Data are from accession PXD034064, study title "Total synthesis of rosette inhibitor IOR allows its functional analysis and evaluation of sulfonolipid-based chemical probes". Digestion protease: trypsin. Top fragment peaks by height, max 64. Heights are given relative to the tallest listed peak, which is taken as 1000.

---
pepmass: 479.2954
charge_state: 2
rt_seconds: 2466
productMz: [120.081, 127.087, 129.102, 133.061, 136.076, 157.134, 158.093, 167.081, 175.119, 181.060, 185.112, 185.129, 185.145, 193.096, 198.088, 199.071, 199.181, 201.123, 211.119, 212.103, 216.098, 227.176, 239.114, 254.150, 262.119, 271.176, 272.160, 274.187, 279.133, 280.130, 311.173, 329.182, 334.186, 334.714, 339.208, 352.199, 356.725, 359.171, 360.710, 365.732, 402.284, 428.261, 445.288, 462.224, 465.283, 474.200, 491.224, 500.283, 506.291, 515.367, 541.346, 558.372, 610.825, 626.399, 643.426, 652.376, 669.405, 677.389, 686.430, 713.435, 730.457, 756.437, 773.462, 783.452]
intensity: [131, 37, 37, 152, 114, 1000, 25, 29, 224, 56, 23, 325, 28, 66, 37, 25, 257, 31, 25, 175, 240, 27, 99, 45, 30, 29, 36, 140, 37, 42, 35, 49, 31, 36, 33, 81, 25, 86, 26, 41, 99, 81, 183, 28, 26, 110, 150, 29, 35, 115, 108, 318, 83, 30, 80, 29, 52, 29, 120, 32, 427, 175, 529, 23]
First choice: ALSQLK(+43.01)VR
Match confidence: 90%
Elemental formula: C41H76N14O12
Calculated mass: 956.5767 Da
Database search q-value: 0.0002
Protein: Dynein heavy chain, cytoplasmic (PTSG_05192, F2UAS2)
Location: 262-269
Organism: Salpingoeca rosetta
Precursor neutral mass: 956.576 Da
Peak assignments: 157.134 (a2+), 158.093 (y1-NH3+), 175.119 (y1+), 185.129 (b2+), 198.088 (internal-SQ-H2O), 201.123 (internal-LS), 216.098 (internal-SQ), 254.150 (b3-H2O+), 271.176 (y4-NH3++), 272.160 (b3+), 274.187 (y2+), 311.173 (internal-LSQ-H2O), 329.182 (internal-LSQ), 428.261 (y3-NH3+), 445.288 (y3+), 500.283 (internal-SQLK(+43.01)), 541.346 (y4-NH3+), 558.372 (y4+), 669.405 (y5-NH3+), 686.430 (y5+), 756.437 (y6-NH3+), 773.462 (y6+)